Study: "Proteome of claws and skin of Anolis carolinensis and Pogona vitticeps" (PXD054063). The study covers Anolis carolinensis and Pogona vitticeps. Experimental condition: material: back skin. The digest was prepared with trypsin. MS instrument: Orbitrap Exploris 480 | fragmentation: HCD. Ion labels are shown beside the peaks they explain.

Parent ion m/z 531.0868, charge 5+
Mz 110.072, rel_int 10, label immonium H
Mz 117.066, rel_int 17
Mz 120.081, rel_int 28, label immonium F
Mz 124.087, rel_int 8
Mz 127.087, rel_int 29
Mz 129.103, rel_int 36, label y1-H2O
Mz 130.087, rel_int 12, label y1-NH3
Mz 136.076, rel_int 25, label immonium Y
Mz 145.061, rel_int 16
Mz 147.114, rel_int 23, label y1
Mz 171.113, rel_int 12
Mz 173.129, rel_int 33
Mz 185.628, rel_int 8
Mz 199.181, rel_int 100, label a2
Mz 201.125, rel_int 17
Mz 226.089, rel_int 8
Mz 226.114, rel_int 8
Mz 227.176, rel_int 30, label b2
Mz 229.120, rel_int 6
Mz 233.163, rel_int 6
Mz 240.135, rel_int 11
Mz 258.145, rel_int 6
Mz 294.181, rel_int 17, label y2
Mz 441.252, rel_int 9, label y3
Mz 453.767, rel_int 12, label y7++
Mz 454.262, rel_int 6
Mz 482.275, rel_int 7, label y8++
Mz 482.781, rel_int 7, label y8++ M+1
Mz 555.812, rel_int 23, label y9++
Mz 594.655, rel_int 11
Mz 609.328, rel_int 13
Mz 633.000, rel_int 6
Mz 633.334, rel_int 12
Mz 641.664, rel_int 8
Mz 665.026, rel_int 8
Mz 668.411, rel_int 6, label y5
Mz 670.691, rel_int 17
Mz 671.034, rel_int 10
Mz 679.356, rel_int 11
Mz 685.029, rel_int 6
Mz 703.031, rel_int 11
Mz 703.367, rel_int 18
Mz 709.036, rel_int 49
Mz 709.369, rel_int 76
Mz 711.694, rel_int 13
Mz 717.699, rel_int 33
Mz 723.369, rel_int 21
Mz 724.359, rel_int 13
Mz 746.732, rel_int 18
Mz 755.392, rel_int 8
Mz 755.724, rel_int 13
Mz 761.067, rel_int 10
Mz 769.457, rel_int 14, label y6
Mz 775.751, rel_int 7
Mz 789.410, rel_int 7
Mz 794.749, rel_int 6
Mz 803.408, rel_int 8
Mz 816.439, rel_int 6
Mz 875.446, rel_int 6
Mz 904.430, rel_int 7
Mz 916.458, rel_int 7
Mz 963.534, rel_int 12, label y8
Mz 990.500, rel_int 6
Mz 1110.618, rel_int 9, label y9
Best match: LLSSIDVDHNQYRFGHTKVFFK (probable)
Calculated monoisotopic mass: 2650.3656 Da
Share of listed intensity explained: 37%
Backbone bonds with an ion: 9 of 21
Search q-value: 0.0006
Precursor neutral mass: 2650.398 Da